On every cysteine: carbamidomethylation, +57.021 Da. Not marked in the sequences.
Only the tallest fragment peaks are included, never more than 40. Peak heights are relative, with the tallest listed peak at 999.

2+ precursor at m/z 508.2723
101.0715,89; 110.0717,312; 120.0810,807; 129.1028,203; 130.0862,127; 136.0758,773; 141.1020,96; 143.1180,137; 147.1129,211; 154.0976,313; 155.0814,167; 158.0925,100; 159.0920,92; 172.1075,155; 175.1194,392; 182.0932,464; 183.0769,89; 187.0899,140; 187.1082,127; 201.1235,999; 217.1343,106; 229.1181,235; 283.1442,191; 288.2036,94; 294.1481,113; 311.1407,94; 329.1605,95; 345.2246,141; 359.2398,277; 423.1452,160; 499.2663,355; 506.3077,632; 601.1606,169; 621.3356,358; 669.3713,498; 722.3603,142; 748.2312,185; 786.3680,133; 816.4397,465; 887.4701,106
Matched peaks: 101.0715 [a1+] | 120.0810 [imm. F] | 136.0758 [imm. Y] | 158.0925 [y1-NH3+] | 172.1075 [a2+] | 175.1194 [y1+] | 182.0932 [b2-H2O+] | 183.0769 [b2-NH3+] | 283.1442 [internal-FY-CO] | 288.2036 [y2+] | 311.1407 [internal-FY] | 329.1605 [b3-H2O+] | 359.2398 [y3+] | 499.2663 [precursor-H2O++] | 506.3077 [y4+] | 669.3713 [y5+] | 816.4397 [y6+] | 887.4701 [y7+]
Possible identities:
1) QAFYFALR	secure
Bonds covered: 7 of 7
Protein match: Structural maintenance of chromosomes protein 4 (SMC4, Q9NTJ3)
Organism: Homo sapiens

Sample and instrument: Source species: Homo sapiens. Sample conditions: strain: U2OS; material: cells. The proteins underwent trypsin digestion. Recorded on Q Exactive.